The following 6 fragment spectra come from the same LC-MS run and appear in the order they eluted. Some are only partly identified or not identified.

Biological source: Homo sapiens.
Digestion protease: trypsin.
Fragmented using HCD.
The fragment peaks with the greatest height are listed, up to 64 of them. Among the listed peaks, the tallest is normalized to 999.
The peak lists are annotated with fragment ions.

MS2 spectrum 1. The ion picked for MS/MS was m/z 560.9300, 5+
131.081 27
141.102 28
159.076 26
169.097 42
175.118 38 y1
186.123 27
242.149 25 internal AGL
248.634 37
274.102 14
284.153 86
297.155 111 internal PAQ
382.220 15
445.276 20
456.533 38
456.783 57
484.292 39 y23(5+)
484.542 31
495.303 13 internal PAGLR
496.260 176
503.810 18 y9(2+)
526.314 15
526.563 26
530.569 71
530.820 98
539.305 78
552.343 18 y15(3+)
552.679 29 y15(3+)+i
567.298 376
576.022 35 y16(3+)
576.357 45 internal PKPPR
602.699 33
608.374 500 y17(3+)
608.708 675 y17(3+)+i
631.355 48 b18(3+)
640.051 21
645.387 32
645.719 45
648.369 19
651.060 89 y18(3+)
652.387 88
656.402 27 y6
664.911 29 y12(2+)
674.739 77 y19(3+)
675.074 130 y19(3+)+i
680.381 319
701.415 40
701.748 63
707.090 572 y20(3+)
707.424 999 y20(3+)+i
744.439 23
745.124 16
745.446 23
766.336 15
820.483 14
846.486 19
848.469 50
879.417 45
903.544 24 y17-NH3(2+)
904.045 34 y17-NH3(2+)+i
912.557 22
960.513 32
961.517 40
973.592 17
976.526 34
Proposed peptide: (+42.01)-RGQNALPAQPAGLRPPKPPRPASLLR
Confidence: 0.90
Close rivals: none close
Monoisotopic mass: 2799.6096 Da
Protein: DnaJ homolog subfamily B member 6 (DNAJB6, O75190)
Residues: 245-270
Order not fixed by the main ion series: R1-Q3, N4-L6, G12-R14, P15-K17, P19-R20, P21-L25

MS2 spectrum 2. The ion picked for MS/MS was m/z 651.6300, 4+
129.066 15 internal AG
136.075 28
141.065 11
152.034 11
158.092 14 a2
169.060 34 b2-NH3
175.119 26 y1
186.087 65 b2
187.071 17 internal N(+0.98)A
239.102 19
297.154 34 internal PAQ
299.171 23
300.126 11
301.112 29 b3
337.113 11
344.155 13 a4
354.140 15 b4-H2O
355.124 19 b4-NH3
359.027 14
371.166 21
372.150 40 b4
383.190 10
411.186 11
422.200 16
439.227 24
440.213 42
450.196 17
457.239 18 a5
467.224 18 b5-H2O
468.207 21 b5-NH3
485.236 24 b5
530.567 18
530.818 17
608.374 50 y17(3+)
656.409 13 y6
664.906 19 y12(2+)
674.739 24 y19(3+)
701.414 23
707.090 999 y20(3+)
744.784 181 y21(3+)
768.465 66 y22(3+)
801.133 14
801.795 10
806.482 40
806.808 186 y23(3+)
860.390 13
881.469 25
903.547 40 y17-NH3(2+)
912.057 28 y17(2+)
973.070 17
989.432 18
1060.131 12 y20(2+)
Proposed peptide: GQN(+0.98)ALPAQPAGLRPPKPPRPASLLR
Confidence: 0.75
Close rivals: GQ(+0.98)NALPAQPAGLRPPKPPRPASLLR (prob. 0.15)
The doubt is over which residue is modified.
Protein: DnaJ homolog subfamily B member 6 (DNAJB6, O75190)
Residues: 246-270

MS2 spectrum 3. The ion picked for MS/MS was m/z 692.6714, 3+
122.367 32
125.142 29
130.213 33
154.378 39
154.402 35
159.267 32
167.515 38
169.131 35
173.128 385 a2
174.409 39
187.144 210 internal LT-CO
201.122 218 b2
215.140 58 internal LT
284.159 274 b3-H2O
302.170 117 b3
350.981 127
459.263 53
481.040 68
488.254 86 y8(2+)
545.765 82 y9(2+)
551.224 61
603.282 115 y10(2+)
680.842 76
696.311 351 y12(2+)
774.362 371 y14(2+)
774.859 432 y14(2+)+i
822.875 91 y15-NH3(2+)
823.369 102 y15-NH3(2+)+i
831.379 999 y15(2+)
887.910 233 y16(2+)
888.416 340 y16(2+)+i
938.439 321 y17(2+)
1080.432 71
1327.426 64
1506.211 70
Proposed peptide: SLTINGVADDDALAEERMR
Confidence: 0.90
Close rivals: none close
Monoisotopic mass: 2074.9953 Da
Protein: DnaJ homolog subfamily B member 6 (DNAJB6, O75190)
Residues: 226-244
Order not fixed by the main ion series: S1-L2, G6-V7, A8-D9, A12-R19

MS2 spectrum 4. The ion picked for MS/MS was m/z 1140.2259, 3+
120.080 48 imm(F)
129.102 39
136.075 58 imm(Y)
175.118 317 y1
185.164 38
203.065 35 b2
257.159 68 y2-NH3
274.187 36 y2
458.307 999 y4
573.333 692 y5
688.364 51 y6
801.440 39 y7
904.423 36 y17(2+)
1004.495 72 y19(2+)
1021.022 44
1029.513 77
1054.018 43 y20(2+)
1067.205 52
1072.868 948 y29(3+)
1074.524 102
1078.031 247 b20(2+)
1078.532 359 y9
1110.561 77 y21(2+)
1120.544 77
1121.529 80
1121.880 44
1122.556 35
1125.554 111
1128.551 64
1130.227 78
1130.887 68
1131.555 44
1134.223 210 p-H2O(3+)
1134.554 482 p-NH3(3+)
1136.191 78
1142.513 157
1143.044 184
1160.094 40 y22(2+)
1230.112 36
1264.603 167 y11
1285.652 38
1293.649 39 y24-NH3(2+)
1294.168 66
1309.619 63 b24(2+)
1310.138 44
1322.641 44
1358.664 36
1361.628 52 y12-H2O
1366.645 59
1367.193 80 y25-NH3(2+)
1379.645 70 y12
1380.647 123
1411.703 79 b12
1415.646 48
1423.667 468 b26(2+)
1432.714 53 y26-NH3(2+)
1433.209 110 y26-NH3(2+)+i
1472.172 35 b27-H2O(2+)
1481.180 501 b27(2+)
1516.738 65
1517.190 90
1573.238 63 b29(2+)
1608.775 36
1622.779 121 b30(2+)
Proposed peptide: SDTSFMFQRVLVSLSAGGRDEGNYLDDALVR
Confidence: 0.99
Close rivals: none close
Monoisotopic mass: 3417.6623 Da
Protein: Annexin A4 (ANXA4, P09525)
Residues: 142-172
Order not fixed by the main ion series: S1-D2, T3-R9, S13-L14, S15-R19, E21-G22, N23-Y24, A28-L29

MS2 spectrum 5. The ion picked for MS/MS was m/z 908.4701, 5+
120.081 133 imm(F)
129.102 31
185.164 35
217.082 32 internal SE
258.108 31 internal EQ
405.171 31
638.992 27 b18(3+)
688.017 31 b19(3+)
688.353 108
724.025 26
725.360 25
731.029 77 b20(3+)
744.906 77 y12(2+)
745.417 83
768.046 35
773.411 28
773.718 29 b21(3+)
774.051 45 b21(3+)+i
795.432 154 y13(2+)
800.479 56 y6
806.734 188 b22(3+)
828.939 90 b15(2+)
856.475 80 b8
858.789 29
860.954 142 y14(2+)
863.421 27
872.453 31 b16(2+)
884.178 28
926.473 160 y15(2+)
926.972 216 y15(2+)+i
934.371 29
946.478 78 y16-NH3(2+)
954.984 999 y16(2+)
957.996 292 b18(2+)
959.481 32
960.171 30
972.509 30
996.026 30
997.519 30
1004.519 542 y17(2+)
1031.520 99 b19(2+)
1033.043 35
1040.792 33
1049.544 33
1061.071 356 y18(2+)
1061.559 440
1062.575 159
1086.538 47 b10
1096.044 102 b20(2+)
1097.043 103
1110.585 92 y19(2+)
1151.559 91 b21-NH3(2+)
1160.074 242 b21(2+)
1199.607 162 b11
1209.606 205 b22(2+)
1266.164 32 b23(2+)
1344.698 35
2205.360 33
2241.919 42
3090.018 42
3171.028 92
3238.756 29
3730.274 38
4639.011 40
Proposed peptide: STIGRDLIDDLKSELSGNFEQVIVGMMTPTVLYDVQELRR
Confidence: 0.90
Close rivals: none close
Monoisotopic mass: 4537.3196 Da
Protein: Annexin A4 (ANXA4, P09525)
Residues: 58-97
Order not fixed by the main ion series: S1-I8, K12-L15, G17-N18, P29-D34, V35-R40

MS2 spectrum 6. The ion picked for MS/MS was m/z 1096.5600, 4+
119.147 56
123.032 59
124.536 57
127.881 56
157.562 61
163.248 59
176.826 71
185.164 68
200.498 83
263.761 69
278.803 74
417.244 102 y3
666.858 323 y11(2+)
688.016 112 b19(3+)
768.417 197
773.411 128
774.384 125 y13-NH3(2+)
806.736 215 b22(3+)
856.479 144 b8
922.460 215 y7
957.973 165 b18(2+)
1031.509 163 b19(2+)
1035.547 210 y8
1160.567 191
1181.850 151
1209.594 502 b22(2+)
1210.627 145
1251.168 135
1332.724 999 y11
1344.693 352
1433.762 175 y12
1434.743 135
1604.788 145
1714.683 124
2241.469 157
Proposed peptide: STIGRDLIDDLKSELSGNFEQVIVGMMTPTVLYDVQELR with an M+1 precursor
Confidence: 0.50
Close rivals: STIGRDLIDDLKSELSGNFEQ(+0.98)VIVGMMTPTVLYDVQELR (prob. 0.10)